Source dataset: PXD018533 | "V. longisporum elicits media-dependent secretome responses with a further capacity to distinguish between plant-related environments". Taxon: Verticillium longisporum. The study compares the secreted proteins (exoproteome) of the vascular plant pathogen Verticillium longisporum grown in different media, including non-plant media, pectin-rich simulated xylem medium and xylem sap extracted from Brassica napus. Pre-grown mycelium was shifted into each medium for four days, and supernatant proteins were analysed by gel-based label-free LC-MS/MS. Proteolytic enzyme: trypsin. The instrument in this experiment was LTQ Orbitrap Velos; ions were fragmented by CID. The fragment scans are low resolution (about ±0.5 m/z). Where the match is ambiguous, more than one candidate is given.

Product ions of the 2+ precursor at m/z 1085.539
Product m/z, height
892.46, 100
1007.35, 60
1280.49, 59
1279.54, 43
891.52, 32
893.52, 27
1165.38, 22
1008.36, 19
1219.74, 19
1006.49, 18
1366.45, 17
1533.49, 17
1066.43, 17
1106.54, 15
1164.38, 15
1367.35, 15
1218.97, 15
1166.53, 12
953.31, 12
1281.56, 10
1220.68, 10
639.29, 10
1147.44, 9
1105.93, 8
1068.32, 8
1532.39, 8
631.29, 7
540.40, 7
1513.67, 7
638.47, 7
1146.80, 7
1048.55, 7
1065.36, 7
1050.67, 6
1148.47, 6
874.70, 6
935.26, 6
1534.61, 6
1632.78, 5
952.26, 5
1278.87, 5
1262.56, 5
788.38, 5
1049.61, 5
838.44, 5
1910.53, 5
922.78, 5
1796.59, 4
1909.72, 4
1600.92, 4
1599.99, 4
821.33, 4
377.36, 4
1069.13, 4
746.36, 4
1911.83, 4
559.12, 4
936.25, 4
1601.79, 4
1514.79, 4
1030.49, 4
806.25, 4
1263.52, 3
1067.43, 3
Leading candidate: LDDLNSFFIVDPGVVYNDK (confidence 0.90)
PTMs: none | Formula: C100H148N22O32 | Calculated mass: 2169.0630 Da | Bond coverage: 5 of 18 | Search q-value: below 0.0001 | Taxon: Verticillium longisporum | Order taken from the database: L1-N5, S6-I9, P12-V14, V15-K19
Fragment annotation:
  638.47 y5
  891.52 y8
  1006.49 y9
  1599.99 y14
  1065.36 b9
  1164.38 b10
  1279.54 b11
  788.38 b7-NH3
  935.26 b8-NH3
  1048.55 b9-NH3
  1146.80 b10-H2O
  1147.44 b10-NH3
  1262.56 b11-NH3
  936.25 b8-NH3 iso1
  1049.61 b9-NH3 iso1
  1148.47 b10-NH3 iso1
  1263.52 b11-NH3 iso1
  1600.92 y14 iso1